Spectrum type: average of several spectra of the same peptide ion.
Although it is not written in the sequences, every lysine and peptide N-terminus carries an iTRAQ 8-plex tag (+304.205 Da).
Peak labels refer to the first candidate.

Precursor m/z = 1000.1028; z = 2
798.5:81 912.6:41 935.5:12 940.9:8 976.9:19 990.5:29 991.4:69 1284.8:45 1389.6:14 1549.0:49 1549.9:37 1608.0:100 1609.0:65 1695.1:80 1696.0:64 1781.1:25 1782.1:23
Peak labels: 798.5 -> y4; 912.6 -> y5; 991.4 -> prec-H2O++; 1284.8 -> y8; 1549.0 -> b11; 1549.9 -> b11 13C; 1608.0 -> y11; 1609.0 -> y11 13C
Leading candidate: SPLLLQMNPIHK (fairly confident, 90%)
Molecular formula: C77[13C]14H155N23[15N]2O22S | Intensity explained: 64% | Cleavages seen: 5 of 11 | Order not fixed by the main ion series: P2-L4, L5-M7, P9-H11

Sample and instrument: The sample was prepared from Arabidopsis thaliana. How were the ions fragmented? By CID. Low-resolution MS/MS; allow 0.5 m/z on fragment masses.